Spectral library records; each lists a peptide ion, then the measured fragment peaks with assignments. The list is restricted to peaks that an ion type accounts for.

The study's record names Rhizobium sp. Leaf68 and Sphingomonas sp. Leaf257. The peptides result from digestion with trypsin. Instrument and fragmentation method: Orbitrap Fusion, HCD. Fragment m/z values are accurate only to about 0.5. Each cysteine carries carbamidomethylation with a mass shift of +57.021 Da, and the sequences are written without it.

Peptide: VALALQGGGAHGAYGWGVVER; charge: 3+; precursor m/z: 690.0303
  <p m="143.12" h="275"/> "a2"
  <p m="157.08" h="152"/> "y1-H2O"
  <p m="171.10" h="477"/> "b2"
  <p m="175.15" h="159"/> "y1"
  <p m="256.17" h="147"/> "a3"
  <p m="284.17" h="393"/> "b3"
  <p m="327.32" h="105"/> "b7++ or a4"
  <p m="355.23" h="237"/> "b4"
  <p m="403.18" h="86"/> "y3"
  <p m="559.30" h="155"/> "y5"
  <p m="615.75" h="148"/> "y11++"
  <p m="708.57" h="168"/> "y14++"
  <p m="728.01" h="88"/> "y15-H2O++"
  <p m="737.04" h="999"/> "y15++"
  <p m="801.07" h="241"/> "y16++"
  <p m="802.35" h="279"/> "y7"
  <p m="857.61" h="810"/> "y17++"
  <p m="893.16" h="669"/> "y18++"
  <p m="949.76" h="392"/> "y19++"
  <p m="965.53" h="179"/> "y8"
  <p m="985.50" h="124"/> "y20++"
  <p m="1036.56" h="108"/> "y9"
  <p m="1093.63" h="251"/> "y10"
  <p m="1094.56" h="112"/> "y10 iso1"
Reliability: confident, 99%

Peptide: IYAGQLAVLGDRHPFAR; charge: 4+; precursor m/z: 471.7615
  <p m="136.13" h="699"/> "imm. Y"
  <p m="175.09" h="112"/> "y1"
  <p m="245.72" h="128"/> "y4++"
  <p m="249.15" h="324"/> "a2"
  <p m="277.18" h="111"/> "b2"
  <p m="392.41" h="379"/> "y6++"
  <p m="478.44" h="354"/> "y8++"
  <p m="490.27" h="119"/> "y4"
  <p m="535.05" h="562"/> "y9++"
  <p m="575.53" h="48"/> "y10-H2O++"
  <p m="584.54" h="566"/> "y10++"
  <p m="620.05" h="999"/> "y11++"
  <p m="627.44" h="82"/> "y5"
  <p m="676.34" h="320"/> "y12++"
  <p m="740.90" h="91"/> "y13++"
  <p m="769.18" h="534"/> "y14++"
  <p m="804.72" h="149"/> "y15++"
  <p m="938.44" h="52"/> "y8-NH3"
Reliability: confident, 99%